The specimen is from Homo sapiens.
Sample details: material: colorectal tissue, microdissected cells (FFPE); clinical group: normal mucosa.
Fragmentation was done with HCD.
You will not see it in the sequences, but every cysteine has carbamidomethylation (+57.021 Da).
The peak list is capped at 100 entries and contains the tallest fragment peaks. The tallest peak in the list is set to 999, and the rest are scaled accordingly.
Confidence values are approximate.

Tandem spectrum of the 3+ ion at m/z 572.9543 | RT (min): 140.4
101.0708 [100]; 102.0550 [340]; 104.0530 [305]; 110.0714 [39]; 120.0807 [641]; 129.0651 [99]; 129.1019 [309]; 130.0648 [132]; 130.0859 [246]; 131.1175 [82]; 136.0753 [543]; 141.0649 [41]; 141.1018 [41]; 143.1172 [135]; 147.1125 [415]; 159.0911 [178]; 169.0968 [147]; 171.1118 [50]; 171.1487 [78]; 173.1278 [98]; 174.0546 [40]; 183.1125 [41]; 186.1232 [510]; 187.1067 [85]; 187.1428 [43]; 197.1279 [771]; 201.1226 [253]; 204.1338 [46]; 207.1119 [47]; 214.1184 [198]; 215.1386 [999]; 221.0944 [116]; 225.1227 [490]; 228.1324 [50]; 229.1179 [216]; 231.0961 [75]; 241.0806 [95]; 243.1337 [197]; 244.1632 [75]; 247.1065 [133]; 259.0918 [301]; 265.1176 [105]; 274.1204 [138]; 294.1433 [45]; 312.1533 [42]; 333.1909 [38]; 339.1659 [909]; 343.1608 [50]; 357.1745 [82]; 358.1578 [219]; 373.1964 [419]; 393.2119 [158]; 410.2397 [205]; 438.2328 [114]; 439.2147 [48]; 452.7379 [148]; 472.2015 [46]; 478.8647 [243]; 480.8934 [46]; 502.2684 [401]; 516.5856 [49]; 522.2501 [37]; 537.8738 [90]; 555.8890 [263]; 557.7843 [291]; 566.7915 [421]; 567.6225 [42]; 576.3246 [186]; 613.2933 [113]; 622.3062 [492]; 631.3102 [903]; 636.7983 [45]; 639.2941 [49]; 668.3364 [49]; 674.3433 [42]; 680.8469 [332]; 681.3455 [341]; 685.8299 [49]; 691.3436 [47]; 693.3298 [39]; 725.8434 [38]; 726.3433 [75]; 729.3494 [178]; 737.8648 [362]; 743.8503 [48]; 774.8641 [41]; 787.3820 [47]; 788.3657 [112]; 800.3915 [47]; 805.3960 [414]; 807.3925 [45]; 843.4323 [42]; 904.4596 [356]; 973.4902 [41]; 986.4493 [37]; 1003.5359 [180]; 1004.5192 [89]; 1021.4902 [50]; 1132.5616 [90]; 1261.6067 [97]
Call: ELNVEEVVNDRSWK
Match confidence: confident, 99%
Competing matches: none close
Modifications: none; Intensity explained: 64%; Backbone bonds with an ion: 11 of 13; Precursor neutral mass: 1715.841 Da; Residues whose order the peaks leave open: E1-L2, R11-S12
Explained peaks:
- a1, 102.0550
- y1-H2O, 129.1019
- y1-NH3, 130.0859
- y1, 147.1125
- W immonium, 159.0911
- internal NV-CO, 186.1232
- internal VE-CO, 201.1226
- internal NV, 214.1184
- a2, 215.1386
- b2-H2O, 225.1227
- internal LN, 228.1324
- internal VE, 229.1179
- internal EE-CO, 231.0961
- internal EE-H2O, 241.0806
- b2, 243.1337
- internal EE, 259.0918
- internal SW, 274.1204
- y2, 333.1909
- b3-H2O, 339.1659
- internal NVE, 343.1608
- b3, 357.1745
- internal VEE, 358.1578
- b4-H2O, 438.2328
- b4-NH3, 439.2147
- y7^2, 452.7379
- internal NVEE, 472.2015
- y8^2, 502.2684
- y9-H2O^2, 557.7843
- y9^2, 566.7915
- y4, 576.3246
- y10-H2O^2, 622.3062
- y10^2, 631.3102
- y11^2, 680.8469
- y11^2 13C, 681.3455
- y5, 691.3436
- y12-NH3^2, 729.3494
- y12^2, 737.8648
- y6-H2O, 787.3820
- y6-NH3, 788.3657
- y6, 805.3960
- y7, 904.4596
- y8, 1003.5359
- y9, 1132.5616
- y10, 1261.6067